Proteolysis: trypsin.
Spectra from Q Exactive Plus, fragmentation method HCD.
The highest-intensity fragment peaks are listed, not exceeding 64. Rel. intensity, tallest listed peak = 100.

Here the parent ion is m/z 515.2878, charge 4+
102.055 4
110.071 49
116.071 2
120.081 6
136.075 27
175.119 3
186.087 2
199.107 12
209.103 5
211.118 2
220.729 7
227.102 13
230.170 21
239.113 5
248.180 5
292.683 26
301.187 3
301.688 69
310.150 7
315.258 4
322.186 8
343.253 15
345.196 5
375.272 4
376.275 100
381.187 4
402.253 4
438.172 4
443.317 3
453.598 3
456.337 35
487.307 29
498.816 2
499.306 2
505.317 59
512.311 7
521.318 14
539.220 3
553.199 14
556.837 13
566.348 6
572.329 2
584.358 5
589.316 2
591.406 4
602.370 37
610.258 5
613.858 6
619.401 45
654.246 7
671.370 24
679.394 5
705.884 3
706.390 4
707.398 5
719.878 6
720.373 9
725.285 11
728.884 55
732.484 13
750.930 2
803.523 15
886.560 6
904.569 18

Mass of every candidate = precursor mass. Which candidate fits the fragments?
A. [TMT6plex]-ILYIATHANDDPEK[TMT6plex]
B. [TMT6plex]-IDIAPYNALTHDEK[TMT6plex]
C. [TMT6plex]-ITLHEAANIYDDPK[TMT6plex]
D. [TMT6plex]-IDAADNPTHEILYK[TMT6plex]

A, namely [TMT6plex]-ILYIATHANDDPEK[TMT6plex].

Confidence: 99%
Explained peaks:
102.06 → imm E
110.07 → imm H
136.08 → imm Y
186.09 → int AN
199.11 → int PE-CO
209.10 → int HA
211.12 → int TH-CO
227.10 → int PE
230.17 → tag ion
239.11 → int TH
292.68 → y3-H2O++
301.69 → y3++
310.15 → int ATH
315.26 → a1
343.25 → b1
376.28 → y1
381.19 → int ATHA
438.17 → int HAND
456.34 → b2
487.31 → y2-H2O
505.32 → y2
512.31 → b7-H2O++
521.32 → b7++
556.84 → b8++
584.36 → y3-H2O
591.41 → a3
602.37 → y3
613.86 → b9++
619.40 → b3
671.37 → b10++
719.88 → b11-H2O++
720.37 → y11++
728.88 → b11++
732.48 → b4
803.52 → b5
886.56 → b6-H2O
904.57 → b6